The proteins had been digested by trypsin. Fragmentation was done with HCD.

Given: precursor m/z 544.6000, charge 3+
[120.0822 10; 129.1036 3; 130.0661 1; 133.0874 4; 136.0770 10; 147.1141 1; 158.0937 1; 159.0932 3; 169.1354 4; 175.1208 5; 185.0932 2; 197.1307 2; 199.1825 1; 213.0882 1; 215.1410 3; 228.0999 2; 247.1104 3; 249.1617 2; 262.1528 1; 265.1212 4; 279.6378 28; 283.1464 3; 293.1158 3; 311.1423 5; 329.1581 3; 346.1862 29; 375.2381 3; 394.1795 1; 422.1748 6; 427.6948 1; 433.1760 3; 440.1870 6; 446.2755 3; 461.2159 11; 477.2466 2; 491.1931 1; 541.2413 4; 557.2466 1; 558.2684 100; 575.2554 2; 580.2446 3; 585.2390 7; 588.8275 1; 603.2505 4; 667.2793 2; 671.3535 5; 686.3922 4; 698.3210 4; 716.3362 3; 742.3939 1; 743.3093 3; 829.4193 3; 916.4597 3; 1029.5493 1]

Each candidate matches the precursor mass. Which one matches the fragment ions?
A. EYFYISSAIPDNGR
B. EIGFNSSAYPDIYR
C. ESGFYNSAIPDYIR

The answer is A, EYFYISSAIPDNGR. Totals of matched b and y ions: 14 for A, 1 for B and 1 for C.

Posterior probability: 0.99
Peak labels: 558.2684 y5 | 346.1862 y3 | 279.6378 y5++ | 461.2159 y4 | 136.0770 immonium Y | 120.0822 immonium F | 585.2390 b4-H2O | 422.1748 b3-H2O | 440.1870 b3 | 671.3535 y6 | 175.1208 y1 | 311.1423 internal YF | 603.2505 b4 | 698.3210 b5-H2O | 541.2413 y5-NH3 | 265.1212 a2 | 283.1464 internal YF-CO | 916.4597 y9 | 329.1581 y3-NH3 | 293.1158 b2 | 829.4193 y8 | 716.3362 b5 | 575.2554 a4 | 185.0932 internal PD-CO | 158.0937 y1-NH3 | 742.3939 y7 | 213.0882 internal PD | 1029.5493 y10